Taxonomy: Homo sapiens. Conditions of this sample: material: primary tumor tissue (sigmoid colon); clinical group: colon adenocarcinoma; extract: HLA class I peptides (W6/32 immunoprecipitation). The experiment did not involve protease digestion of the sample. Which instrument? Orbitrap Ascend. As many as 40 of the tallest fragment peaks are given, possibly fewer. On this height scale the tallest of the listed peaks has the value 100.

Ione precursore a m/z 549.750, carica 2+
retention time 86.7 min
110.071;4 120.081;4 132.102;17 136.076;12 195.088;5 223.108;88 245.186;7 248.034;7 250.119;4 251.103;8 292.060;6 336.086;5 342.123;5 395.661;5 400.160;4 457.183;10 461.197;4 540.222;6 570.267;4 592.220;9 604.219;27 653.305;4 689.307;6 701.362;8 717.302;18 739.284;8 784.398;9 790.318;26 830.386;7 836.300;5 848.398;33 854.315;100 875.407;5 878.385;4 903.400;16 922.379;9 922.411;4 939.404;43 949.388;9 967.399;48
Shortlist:
* SYM[Oxidation]GHFDLL: very high, 99%
Modifications: oxidation on M3
Intensity explained: 80%
Bonds covered: 6 of 8
Protein match: Splicing factor 3B subunit 5 (SF3B5, Q9BWJ5)
Observed mass: 1097.485 Da
Residues whose order the peaks leave open: S1-Y2, G4-H5
Assigned peaks: 110.071 [imm H]; 120.081 [imm F]; 132.102 [y1]; 136.076 [imm Y]; 195.088 [internal GH]; 223.108 [a2]; 245.186 [y2]; 251.103 [b2]; 342.123 [internal M[Oxidation]GH]; 400.160 [internal HFD]; 457.183 [internal GHFD]; 592.220 [b5]; 701.362 [y6]; 739.284 [b6]; 784.398 [y7-CH4SO]; 790.318 [b7-CH4SO]; 830.386 [y7-H2O]; 836.300 [b7-H2O]; 848.398 [y7]; 854.315 [b7]; 903.400 [b8-CH4SO]; 939.404 [a8]; 949.388 [b8-H2O]; 967.399 [b8]